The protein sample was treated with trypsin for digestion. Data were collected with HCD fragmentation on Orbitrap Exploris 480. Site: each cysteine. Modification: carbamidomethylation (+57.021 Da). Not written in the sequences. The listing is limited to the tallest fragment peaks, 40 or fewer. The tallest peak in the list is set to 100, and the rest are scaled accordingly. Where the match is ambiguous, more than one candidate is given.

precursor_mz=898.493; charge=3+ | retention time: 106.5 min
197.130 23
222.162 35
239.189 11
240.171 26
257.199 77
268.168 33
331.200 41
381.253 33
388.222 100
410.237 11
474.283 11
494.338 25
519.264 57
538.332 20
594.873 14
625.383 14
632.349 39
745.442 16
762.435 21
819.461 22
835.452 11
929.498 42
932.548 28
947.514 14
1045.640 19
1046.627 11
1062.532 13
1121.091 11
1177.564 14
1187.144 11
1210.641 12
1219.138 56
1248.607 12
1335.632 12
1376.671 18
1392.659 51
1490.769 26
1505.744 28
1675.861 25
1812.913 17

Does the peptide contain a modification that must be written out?
Yep: oxidation on W18.

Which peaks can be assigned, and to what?
internal PV = 197.130, b2-H2O = 239.189, b2-NH3 = 240.171, b2 = 257.199, internal PVA = 268.168, y3 = 331.200, internal PVAL = 381.253, y4 = 388.222, internal PVALL = 494.338, y5 = 519.264, b10++ = 538.332, b11++ = 594.873, internal PVALLM = 625.383, y6 = 632.349, y7 = 745.442, y8-H2O = 929.498, y8 = 947.514, y9 = 1062.532, y21++ = 1121.091, y10 = 1177.564, y23-NH3++ = 1210.641, y23++ = 1219.138, y11 = 1248.607, y12 = 1335.632, y13 = 1392.659, y14 = 1505.744, y16 = 1675.861, y17 = 1812.913

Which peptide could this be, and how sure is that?
KKPVALLMHGLLGSADDW[+15.9949]LLMGPSK (confidence 99%)

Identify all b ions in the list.
b2, b10 and b11.

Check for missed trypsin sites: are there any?
Number missed: 1, directly after K1.